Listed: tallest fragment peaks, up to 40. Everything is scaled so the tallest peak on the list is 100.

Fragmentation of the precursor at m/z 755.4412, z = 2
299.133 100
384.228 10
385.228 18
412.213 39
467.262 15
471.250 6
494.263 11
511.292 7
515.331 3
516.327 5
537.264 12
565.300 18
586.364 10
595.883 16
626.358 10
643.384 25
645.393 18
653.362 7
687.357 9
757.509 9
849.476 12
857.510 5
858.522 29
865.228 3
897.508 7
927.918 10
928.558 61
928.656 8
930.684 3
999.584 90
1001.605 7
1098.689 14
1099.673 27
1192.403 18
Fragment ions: 515.33 = y4 | 586.36 = y5 | 643.38 = y6 | 857.51 = y8 | 928.56 = y9 | 999.58 = y10 | 299.13 = b3 | 412.21 = b4 | 511.29 = b5 | 653.36 = b7 | 626.36 = y6-NH3 | 494.26 = b5-NH3 | 565.30 = b6-NH3 | 849.48 = b9-H2O
Possible sequences:
- [+26.0157]-SANLVAATLGAILNR: high
Monoisotopic mass: 1508.8675 Da
Bond coverage: 8 of 14
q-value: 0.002
Taxon: Mus musculus
Order not shown by the fragments: S1-N3, T8-L9, I12-R15

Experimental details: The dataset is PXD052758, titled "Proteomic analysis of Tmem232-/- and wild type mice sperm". The sample was taken from Mus musculus. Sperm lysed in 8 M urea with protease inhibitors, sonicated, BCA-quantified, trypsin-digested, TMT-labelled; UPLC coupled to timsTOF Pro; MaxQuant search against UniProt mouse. The sample: material: sperm from caudal epididymis; time: 8 weeks old; multiplexed genotypes: Tmem232 knockout and wild type. The sample was digested using trypsin. Instrument | timsTOF Pro. Fragment m/z values are singly charged equivalents where a charge could be assigned, and as recorded otherwise.